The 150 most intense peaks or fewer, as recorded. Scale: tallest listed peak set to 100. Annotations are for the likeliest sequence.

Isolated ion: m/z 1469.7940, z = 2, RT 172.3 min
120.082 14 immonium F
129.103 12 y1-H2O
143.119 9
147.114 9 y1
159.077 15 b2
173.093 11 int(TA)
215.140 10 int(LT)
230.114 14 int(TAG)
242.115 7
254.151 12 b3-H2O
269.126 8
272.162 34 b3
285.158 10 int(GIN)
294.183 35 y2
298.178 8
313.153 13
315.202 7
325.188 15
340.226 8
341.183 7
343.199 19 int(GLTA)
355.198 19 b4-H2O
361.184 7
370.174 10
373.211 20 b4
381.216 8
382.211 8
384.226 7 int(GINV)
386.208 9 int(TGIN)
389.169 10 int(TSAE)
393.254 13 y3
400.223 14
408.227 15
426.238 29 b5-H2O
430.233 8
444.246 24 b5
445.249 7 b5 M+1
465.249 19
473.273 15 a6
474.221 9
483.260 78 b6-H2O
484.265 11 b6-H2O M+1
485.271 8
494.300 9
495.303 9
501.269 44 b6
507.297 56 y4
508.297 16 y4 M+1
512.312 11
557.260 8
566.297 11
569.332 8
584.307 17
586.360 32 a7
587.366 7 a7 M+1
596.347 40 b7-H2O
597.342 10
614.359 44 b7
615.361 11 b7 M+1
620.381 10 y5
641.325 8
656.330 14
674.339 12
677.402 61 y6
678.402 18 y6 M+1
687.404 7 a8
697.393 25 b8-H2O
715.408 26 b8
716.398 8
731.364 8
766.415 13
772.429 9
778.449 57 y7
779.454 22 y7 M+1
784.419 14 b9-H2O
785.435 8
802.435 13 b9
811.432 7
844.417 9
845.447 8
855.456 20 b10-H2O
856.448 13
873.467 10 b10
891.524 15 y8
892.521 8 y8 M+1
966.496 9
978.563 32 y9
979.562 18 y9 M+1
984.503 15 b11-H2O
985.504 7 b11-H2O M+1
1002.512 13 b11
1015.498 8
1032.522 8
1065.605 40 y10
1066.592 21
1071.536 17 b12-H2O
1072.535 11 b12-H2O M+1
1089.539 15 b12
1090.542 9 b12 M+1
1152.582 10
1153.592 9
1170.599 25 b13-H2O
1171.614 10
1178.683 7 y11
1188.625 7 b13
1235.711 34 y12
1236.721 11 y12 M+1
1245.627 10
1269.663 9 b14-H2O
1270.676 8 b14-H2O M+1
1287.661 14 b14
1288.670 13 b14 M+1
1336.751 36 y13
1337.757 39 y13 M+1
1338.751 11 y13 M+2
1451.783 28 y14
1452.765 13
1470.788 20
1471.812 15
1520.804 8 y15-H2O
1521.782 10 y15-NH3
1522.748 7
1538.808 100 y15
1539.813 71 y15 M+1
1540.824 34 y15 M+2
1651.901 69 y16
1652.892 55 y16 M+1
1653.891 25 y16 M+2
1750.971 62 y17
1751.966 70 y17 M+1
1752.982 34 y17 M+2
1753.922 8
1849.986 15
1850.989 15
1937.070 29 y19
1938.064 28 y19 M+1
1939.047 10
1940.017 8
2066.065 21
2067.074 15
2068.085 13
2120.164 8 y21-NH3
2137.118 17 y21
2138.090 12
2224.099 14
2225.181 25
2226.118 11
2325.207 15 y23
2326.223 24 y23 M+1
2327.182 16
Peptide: TGLTAGITSAESVVISDTGLSSLTGINVFK
ID confidence: confident, 99%
Competing matches: nothing close
PTMs: none
Molecular formula: C128H216N32O46
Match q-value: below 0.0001
Protein: Ecm33p (ECM33, A0A1D8PCY4)
Residues: 139-168
Precursor neutral mass: 2937.573 Da
Order not fixed by the main ion series: T1-G2

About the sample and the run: The sample was obtained from Candida albicans. Experimental condition: material: isolated mitochondria; extract: FASP trypsin digest. Digestion: trypsin. Acquisition details: instrument LTQ Orbitrap Elite, fragmentation HCD.